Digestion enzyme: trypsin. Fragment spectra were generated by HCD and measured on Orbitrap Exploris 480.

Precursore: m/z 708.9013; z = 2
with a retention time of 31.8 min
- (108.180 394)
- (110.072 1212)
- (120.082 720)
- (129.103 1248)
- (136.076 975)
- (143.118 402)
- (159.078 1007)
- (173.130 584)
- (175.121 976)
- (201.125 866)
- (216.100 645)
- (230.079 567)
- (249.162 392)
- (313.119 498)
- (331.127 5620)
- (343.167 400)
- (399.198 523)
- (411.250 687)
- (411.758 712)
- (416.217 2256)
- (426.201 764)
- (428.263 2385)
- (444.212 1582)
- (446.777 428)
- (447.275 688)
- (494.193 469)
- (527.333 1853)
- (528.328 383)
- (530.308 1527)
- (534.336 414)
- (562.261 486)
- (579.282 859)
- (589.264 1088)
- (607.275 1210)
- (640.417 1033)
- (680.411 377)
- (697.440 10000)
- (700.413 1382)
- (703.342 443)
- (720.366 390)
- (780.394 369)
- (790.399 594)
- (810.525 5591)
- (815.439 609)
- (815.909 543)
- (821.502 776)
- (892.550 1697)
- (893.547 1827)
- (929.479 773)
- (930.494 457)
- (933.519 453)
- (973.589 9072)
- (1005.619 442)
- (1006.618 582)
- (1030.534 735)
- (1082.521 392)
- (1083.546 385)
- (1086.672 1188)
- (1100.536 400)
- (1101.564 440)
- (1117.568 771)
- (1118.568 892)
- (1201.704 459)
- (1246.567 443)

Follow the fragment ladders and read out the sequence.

From precursor m/z 708.9013 and charge 2+, the neutral mass comes to 1415.788 Da.

y series from the C-terminal end, starting value H2O + H+ (19.018):
y1 175.121: +156.103 = R
y 428.263: +253.142 = a gap that could be P + R
y 527.333: +99.070 = V
y 640.417: +113.084 = L/I
y 697.440: +57.023 = G
y 810.525: +113.085 = L/I
y 973.589: +163.064 = Y
y 1086.672: +113.083 = L/I
y 1201.704: +115.032 = D
Going from the last y ion to the whole peptide (MH+): 215.09 = a gap that could be N + T, or Q + S

From the N-terminus, the b series, with one proton (1.007) as its origin:
b2 159.078: +158.071 = a gap that could be A + S, or G + T
b3 216.100: +57.022 = G
b4 331.127: +115.027 = D
b5 444.212: +113.085 = L/I
b6 607.275: +163.063 = Y
b7 720.366: +113.091 = L/I

Sequence with mass gaps: {158.071}GDLYLGLV{253.142}R. L stands for leucine or isoleucine, which have the same mass.

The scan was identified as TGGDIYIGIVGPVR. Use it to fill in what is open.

158.071 Da is TG, whose residues add up to 158.069.
253.142 Da is GPV, whose residues add up to 253.143.
The whole peptide comes to 1415.777 Da, against 1415.788 measured.

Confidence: confident
Peak labels:
136.076: immonium Y
159.078: b2
175.121: y1
216.100: b3
230.079: GGD internal
313.119: b4-H2O
331.127: b4
416.217: a5
426.201: b5-H2O
428.263: y4
444.212: b5
527.333: y5
579.282: a6
589.264: b6-H2O
607.275: b6
640.417: y6
680.411: y7-NH3
697.440: y7
720.366: b7
810.525: y8
973.589: y9
1086.672: y10
1201.704: y11
Probably co-isolated: NQRPLVLAISTNDGLGLNAR, 3+, precursor 708.07. Ions: y5 530.308, y7 700.413, y8 815.439, b7 821.502, y10 1030.534, y11 1117.568